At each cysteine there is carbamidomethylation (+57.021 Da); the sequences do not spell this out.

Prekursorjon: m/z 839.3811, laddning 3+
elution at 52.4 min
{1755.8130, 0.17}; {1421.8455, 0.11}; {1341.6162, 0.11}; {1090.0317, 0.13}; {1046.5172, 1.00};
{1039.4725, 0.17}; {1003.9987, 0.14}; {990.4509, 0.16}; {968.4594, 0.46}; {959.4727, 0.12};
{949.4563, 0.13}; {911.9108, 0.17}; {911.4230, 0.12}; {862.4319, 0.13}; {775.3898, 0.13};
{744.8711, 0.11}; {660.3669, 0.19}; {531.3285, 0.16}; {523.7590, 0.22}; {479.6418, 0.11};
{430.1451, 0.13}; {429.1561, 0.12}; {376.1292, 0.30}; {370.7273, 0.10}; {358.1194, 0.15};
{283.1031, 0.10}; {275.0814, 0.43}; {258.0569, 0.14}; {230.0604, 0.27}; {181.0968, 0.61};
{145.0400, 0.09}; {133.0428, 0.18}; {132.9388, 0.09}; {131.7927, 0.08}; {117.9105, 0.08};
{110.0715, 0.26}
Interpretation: CNTAAPM[Oxidation]WLNGTHPSSDEGIVSR
Estimated confidence: 90%
Mods: oxidation on M7
Elemental formula: C104H162N32O37S2
Calculated mass: 2515.1220 Da
Mass error: -0.2 ppm
Intensity explained: 53%
Bond coverage: 9 of 22
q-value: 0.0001
Protein: Uromodulin (UMOD, P07911)
Residues: 223-245
Species: Homo sapiens
Order not shown by the fragments: C1-N2, A4-N10, G11-H13, G19-R23
Fragment matches: y10+ at 1046.5172, b2+ at 275.0814, b3+ at 376.1292, immonium H at 110.0715, y10++ at 523.7590, y6+ at 660.3669, a1+ at 133.0428, y5+ at 531.3285, b3-H2O+ at 358.1194, b2-NH3+ at 258.0569, y8+ at 862.4319, y7+ at 775.3898, y9+ at 949.4563, b4-NH3+ at 430.1451, b4-H2O+ at 429.1561, y13+ at 1341.6162

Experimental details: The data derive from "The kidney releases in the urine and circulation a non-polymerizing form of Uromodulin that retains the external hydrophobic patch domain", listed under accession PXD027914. In terms of species, the sample is from Homo sapiens. Conditions of this sample: material: urine; method: Orbitrap Exploris 480, FAIMS 3 compensation voltages, 180 min gradient. Digest: trypsin. The fragments were produced by HCD.